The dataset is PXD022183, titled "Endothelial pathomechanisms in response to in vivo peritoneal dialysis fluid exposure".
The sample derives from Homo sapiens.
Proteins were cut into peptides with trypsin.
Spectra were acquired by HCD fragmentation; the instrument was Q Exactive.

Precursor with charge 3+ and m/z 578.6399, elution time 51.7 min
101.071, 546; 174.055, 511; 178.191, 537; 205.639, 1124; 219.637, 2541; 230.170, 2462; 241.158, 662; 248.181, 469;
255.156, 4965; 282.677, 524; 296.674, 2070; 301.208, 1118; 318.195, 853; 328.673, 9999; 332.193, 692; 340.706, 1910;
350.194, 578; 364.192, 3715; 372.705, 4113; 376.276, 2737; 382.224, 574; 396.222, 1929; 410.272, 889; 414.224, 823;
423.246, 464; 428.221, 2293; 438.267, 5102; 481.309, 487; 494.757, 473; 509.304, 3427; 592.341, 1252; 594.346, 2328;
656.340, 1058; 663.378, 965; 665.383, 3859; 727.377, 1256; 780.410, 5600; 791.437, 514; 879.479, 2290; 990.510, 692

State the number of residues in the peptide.
Peptide length = 11 residues.

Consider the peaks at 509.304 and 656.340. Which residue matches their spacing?
Observed 147.036, residue mass 147.035, matched to methionine (M) with oxidation.

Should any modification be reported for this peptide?
Yes. To report: a TMT 6/10/11-plex tag on the N-terminus, oxidation on M4, dioxidation on W10 and a TMT 6/10/11-plex tag on K11.

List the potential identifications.
[TMT6plex]-AHAM[Oxidation]AQVDAW[Dioxidation]K[TMT6plex] (strong, 90%)

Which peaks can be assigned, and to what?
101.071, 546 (imm. Q); 174.055, 511 (?); 178.191, 537 (?); 205.639, 1124 (?); 219.637, 2541 (b2 2+); 230.170, 2462 (intact tag); 241.158, 662 (?); 248.181, 469 (?);
255.156, 4965 (b3 2+); 282.677, 524 (?); 296.674, 2070 (?); 301.208, 1118 (b1); 318.195, 853 (?); 328.673, 9999 (b4 2+); 332.193, 692 (?); 340.706, 1910 (?);
350.194, 578 (?); 364.192, 3715 (b5 2+); 372.705, 4113 (?); 376.276, 2737 (y1); 382.224, 574 (?); 396.222, 1929 (?); 410.272, 889 (a2); 414.224, 823 (?);
423.246, 464 (?); 428.221, 2293 (b6 2+); 438.267, 5102 (b2); 481.309, 487 (a3); 494.757, 473 (?); 509.304, 3427 (b3); 592.341, 1252 (b4-CH4SO); 594.346, 2328 (y2);
656.340, 1058 (b4); 663.378, 965 (b5-CH4SO); 665.383, 3859 (y3); 727.377, 1256 (b5); 780.410, 5600 (y4); 791.437, 514 (b6-CH4SO); 879.479, 2290 (y5); 990.510, 692 (y6-NH3)